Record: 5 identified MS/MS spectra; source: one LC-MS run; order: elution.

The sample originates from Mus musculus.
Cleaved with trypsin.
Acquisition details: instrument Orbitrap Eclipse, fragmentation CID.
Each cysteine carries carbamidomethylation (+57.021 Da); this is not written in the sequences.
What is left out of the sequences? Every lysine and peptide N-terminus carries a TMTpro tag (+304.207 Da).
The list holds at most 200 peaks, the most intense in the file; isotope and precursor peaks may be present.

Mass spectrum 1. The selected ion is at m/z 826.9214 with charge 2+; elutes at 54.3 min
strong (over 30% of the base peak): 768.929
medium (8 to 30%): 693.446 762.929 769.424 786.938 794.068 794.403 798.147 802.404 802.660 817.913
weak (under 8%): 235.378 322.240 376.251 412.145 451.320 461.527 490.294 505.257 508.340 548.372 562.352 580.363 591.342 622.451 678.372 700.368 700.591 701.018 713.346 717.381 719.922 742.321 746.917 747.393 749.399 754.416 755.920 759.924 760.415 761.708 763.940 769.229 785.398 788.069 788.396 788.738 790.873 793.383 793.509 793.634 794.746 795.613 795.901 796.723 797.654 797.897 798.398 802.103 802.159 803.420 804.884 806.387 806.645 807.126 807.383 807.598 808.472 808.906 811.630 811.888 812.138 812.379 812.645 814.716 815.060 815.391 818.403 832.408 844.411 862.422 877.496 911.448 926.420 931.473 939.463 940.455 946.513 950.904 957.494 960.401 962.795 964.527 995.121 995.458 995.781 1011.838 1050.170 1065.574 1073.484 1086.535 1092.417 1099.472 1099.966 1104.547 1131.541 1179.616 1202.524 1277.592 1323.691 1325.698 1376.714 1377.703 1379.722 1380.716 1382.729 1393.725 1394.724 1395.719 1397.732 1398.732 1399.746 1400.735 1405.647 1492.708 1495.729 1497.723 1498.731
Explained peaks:
mz,ion
451.320,y1
580.363,y2
693.446,y3
808.472,y4
1277.592,y8
376.251,b1
490.294,b2
591.342,b3
678.372,b4
960.401,b6
1073.484,b7
1202.524,b8
562.352,y2-H2O
877.496,y5-H3PO4
964.527,y6-H3PO4
1065.574,y7-H3PO4
1179.616,y8-H3PO4
747.393,b5-H3PO4
862.422,b6-H3PO4
1104.547,b8-H3PO4
817.913,precursor-H2O++
818.403,precursor-NH3++
Putative peptide: ANTSS[Phospho]DLEK (good, 95%)

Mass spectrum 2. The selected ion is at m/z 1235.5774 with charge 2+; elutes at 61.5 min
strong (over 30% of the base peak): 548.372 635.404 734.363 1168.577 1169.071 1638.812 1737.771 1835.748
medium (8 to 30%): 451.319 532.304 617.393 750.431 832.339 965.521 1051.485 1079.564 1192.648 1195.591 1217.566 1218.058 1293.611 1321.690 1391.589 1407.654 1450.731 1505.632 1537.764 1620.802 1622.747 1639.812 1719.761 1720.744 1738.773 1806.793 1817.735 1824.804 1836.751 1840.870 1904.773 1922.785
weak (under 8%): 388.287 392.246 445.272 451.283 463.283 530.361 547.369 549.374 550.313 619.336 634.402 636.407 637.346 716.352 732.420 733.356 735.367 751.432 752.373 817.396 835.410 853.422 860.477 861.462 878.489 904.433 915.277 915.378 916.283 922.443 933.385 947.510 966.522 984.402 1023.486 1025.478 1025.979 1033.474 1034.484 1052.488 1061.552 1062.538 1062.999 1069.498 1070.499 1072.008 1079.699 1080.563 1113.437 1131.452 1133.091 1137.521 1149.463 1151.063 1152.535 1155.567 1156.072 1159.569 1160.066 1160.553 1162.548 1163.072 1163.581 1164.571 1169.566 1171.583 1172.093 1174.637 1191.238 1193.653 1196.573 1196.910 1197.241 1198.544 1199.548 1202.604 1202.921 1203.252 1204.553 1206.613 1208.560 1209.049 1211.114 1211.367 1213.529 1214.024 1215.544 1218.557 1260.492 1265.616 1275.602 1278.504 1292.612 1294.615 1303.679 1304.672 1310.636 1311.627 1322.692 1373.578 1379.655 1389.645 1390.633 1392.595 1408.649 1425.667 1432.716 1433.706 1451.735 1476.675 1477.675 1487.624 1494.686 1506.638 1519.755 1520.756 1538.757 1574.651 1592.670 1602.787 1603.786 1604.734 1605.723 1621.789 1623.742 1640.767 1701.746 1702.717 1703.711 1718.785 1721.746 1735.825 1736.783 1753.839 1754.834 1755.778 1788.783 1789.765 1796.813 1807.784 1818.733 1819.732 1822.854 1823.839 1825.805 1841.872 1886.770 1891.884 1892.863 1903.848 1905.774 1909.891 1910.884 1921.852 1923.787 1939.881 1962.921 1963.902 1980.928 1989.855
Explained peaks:
mz,ion
451.319,y1
548.372,y2
635.404,y3
750.431,y4
878.489,y5
965.521,y6
1079.564,y7
1192.648,y8
1321.690,y9
1450.731,y10
1537.764,y11
1638.812,y12
1753.839,y13
1840.870,y14
392.246,b1
463.283,b2
832.339,b5
933.385,b6
1149.463,b8
1278.504,b9
1391.589,b10
1505.632,b11
1592.670,b12
1835.748,b14
1922.785,b15
530.361,y2-H2O
617.393,y3-H2O
732.420,y4-H2O
860.477,y5-H2O
861.462,y5-NH3
947.510,y6-H2O
1061.552,y7-H2O
1062.538,y7-NH3
1174.637,y8-H2O
1303.679,y9-H2O
1432.716,y10-H2O
1519.755,y11-H2O
1620.802,y12-H2O
1735.825,y13-H2O
1822.854,y14-H2O
1909.891,y15-H3PO4
1989.855,y15-H2O
1980.928,y16-H3PO4
445.272,b2-H2O
532.304,b3-H3PO4
619.336,b4-H3PO4
734.363,b5-H3PO4
835.410,b6-H3PO4
915.378,b6-H2O
922.443,b7-H3PO4
1051.485,b8-H3PO4
1131.452,b8-H2O
1260.492,b9-H2O
1293.611,b10-H3PO4
1373.578,b10-H2O
1407.654,b11-H3PO4
1487.624,b11-H2O
1494.686,b12-H3PO4
1574.651,b12-H2O
1622.747,b13-H3PO4
1702.717,b13-H2O
1737.771,b14-H3PO4
1817.735,b14-H2O
1824.804,b15-H3PO4
1904.773,b15-H2O
1921.852,b16-H3PO4
549.374,y2 isotope
636.407,y3 isotope
735.367,b5-H3PO4 isotope
751.432,y4 isotope
966.522,y6 isotope
1052.488,b8-H3PO4 isotope
1080.563,y7 isotope
1193.653,y8 isotope
1294.615,b10-H3PO4 isotope
1304.672,y9-H2O isotope
1322.692,y9 isotope
1392.595,b10 isotope
1408.649,b11-H3PO4 isotope
1451.735,y10 isotope
1506.638,b11 isotope
1520.756,y11-H2O isotope
1538.757,y11 isotope
1623.742,b13-H3PO4 isotope
1639.812,y12 isotope
1703.711,b13-H2O isotope
1738.773,b14-H3PO4 isotope
1754.834,y13 isotope
1818.733,b14-H2O isotope
1819.732,b14-H2O 2nd isotope
1825.805,b15-H3PO4 isotope
1836.751,b14 isotope
1841.872,y14 isotope
1905.774,b15-H2O isotope
1910.884,y15-H3PO4 isotope
1923.787,b15 isotope
Putative peptide: SAS[Phospho]SDTSEELNSQDSPK (good, 90%); alternatively SASS[Phospho]DTSEELNSQDSPK (speculative, 10%)
Positional isomers that this scan does not fully resolve.

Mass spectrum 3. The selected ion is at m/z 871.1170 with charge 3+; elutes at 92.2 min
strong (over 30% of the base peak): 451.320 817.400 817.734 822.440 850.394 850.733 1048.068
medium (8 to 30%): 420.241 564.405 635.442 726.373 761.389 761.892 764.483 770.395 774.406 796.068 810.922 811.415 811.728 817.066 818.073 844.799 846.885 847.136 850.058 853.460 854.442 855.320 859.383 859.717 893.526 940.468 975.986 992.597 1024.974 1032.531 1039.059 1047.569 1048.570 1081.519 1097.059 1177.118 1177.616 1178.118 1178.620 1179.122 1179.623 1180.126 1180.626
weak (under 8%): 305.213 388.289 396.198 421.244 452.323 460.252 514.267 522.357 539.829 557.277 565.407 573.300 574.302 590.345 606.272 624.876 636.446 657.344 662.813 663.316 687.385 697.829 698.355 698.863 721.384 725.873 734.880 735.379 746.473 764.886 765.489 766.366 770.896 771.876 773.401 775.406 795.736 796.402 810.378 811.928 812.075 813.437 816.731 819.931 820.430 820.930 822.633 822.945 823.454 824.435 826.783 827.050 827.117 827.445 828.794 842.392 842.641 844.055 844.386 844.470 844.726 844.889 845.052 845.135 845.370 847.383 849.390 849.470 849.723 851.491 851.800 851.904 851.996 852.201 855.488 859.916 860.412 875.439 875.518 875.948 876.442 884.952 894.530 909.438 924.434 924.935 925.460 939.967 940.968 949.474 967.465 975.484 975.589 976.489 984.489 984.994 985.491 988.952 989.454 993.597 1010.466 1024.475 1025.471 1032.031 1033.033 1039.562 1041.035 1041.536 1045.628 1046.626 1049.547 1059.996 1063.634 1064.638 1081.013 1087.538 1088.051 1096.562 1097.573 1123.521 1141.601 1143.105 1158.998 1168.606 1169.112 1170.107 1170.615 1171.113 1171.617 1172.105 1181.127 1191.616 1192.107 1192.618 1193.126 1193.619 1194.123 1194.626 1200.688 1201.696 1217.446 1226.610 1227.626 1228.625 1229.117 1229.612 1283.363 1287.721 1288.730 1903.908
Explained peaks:
mz,ion
451.320,y1
564.405,y2
635.442,y3
764.483,y4
893.526,y5
992.597,y6
1063.634,y7
1200.688,y8
1287.721,y9
1032.031,y15++
1096.562,y16++
420.241,b1
606.272,b7++
662.813,b8++
810.378,b11++
859.916,b12++
924.434,b13++
988.952,b14++
1024.475,b15++
1081.013,b16++
746.473,y4-H2O
875.518,y5-H2O
1045.628,y7-H2O
813.437,y12-NH3++
1047.569,y16-H3PO4++
1088.051,y16-NH3++
774.406,b4-H3PO4
657.344,b9-H3PO4++
725.873,b10-H3PO4++
761.389,b11-H3PO4++
810.922,b12-H3PO4++
875.439,b13-H3PO4++
939.967,b14-H3PO4++
975.484,b15-H3PO4++
305.213,intact tag
421.244,b1 isotope
452.323,y1 isotope
565.407,y2 isotope
636.446,y3 isotope
663.316,b8++ isotope
761.892,b11-H3PO4++ isotope
765.489,y4 isotope
775.406,b4-H3PO4 isotope
860.412,b12++ isotope
875.948,b13-H3PO4++ isotope
894.530,y5 isotope
924.935,b13++ isotope
940.468,b14-H3PO4++ isotope
940.968,b14-H3PO4++ 2nd isotope
975.986,b15-H3PO4++ isotope
976.489,b15-H3PO4++ 2nd isotope
989.454,b14++ isotope
993.597,y6 isotope
1046.626,y7-H2O isotope
1064.638,y7 isotope
1081.519,b16++ isotope
1201.696,y8 isotope
1288.730,y9 isotope
Putative peptide: DERS[Phospho]PQNLSHAVEEALK (good, 85%); alternatively DERSPQNLS[Phospho]HAVEEALK (speculative, 10%)
Positional isomers that this scan does not fully resolve.

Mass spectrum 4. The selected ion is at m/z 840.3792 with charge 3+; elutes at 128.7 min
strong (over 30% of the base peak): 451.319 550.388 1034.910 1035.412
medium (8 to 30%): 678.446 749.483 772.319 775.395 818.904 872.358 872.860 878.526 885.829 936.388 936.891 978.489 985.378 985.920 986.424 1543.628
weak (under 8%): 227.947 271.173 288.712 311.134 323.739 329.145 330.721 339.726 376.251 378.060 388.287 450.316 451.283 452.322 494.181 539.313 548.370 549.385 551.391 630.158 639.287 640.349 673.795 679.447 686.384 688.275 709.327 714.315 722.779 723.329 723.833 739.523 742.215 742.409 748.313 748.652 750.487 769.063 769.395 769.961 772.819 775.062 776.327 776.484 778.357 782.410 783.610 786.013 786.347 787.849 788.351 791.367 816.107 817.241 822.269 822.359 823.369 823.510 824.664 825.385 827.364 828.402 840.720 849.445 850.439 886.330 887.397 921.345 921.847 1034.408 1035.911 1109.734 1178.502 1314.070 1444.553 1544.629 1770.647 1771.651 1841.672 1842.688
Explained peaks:
mz,ion
451.319,y1
550.388,y2
678.446,y3
339.726,y3++
749.483,y4
878.526,y5
376.251,b1
539.313,b2
686.384,b3
849.445,b4
978.489,b5
1770.647,b11
1841.672,b12
1444.553,b9-H3PO4
1543.628,b10-H3PO4
311.134,internal EAQ-H2O
329.145,internal EAQ
452.322,y1 isotope
551.391,y2 isotope
679.447,y3 isotope
750.487,y4 isotope
1544.629,b10-H3PO4 isotope
1771.651,b11 isotope
1842.688,b12 isotope
Putative peptide: AYFYES[Phospho]DDS[Phospho]VEAQVK (firm, 99%)

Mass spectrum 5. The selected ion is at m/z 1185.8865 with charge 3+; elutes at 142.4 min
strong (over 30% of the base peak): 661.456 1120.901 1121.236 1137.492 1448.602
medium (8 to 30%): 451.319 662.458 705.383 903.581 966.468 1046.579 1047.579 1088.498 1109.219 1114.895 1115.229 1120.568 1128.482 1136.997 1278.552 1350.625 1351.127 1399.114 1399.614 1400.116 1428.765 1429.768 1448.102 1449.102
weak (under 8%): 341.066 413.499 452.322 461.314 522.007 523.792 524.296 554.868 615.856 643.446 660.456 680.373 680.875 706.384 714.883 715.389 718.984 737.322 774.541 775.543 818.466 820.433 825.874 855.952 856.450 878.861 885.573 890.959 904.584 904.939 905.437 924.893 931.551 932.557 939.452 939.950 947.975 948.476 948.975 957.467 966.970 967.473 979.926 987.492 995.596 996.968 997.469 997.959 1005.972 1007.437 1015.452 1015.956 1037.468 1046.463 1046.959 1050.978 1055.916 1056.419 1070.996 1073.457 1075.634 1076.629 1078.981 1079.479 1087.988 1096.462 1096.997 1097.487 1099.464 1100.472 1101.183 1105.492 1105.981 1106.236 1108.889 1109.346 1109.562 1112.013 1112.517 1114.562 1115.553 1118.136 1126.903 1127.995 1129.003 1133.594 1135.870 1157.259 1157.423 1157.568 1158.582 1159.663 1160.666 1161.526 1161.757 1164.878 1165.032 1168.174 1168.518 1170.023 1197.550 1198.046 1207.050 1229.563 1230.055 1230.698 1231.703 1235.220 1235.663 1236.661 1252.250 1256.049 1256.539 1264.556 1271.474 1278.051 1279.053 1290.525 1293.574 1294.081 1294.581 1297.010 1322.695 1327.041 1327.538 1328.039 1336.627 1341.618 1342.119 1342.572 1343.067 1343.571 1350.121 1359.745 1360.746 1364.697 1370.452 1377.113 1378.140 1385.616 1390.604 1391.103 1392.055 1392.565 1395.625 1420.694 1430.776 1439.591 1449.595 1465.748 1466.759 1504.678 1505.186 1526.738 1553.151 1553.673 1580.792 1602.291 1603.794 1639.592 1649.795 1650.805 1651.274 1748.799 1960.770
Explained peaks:
mz,ion
451.319,y1
661.456,y3
774.541,y4
903.581,y5
1075.634,y7
1235.663,y8
1364.697,y9
1465.748,y10
1015.452,y15++
461.314,b1
705.383,b3
818.466,b4
931.551,b5
1046.579,b6
523.792,b6++
1159.663,b7
1230.698,b8
615.856,b8++
1359.745,b9
680.373,b9++
1526.738,b10
904.939,b13++
1327.041,b20++
1448.102,b22++
643.446,y3-H2O
885.573,y5-H2O
1649.795,y12-H3PO4
966.468,y15-H3PO4++
1428.765,b10-H3PO4
714.883,b10-H3PO4++
820.433,b12-H3PO4++
855.952,b13-H3PO4++
939.452,b14-H3PO4++
979.926,b14-NH3++
996.968,b15-H3PO4++
1112.013,b17-H3PO4++
1278.051,b20-H3PO4++
1342.572,b21-H3PO4++
1399.114,b22-H3PO4++
1439.591,b22-NH3++
452.322,y1 isotope
524.296,b6++ isotope
662.458,y3 isotope
680.875,b9++ isotope
706.384,b3 isotope
715.389,b10-H3PO4++ isotope
775.543,y4 isotope
856.450,b13-H3PO4++ isotope
904.584,y5 isotope
905.437,b13++ isotope
932.557,b5 isotope
939.950,b14-H3PO4++ isotope
966.970,y15-H3PO4++ isotope
967.473,y15-H3PO4++ 2nd isotope
997.469,b15-H3PO4++ isotope
1015.956,y15++ isotope
1047.579,b6 isotope
1076.629,y7 isotope
1112.517,b17-H3PO4++ isotope
1160.666,b7 isotope
1231.703,b8 isotope
1236.661,y8 isotope
1278.552,b20-H3PO4++ isotope
1279.053,b20-H3PO4++ 2nd isotope
1327.538,b20++ isotope
1328.039,b20++ 2nd isotope
1343.067,b21-H3PO4++ isotope
1343.571,b21-H3PO4++ 2nd isotope
1360.746,b9 isotope
1399.614,b22-H3PO4++ isotope
1400.116,b22-H3PO4++ 2nd isotope
1429.768,b10-H3PO4 isotope
1430.776,b10-H3PO4 2nd isotope
1466.759,y10 isotope
1650.805,y12-H3PO4 isotope
Putative peptide: REDLLDLAES[Phospho]PNAS[Phospho]DTECGDEIPLK (firm, 99%)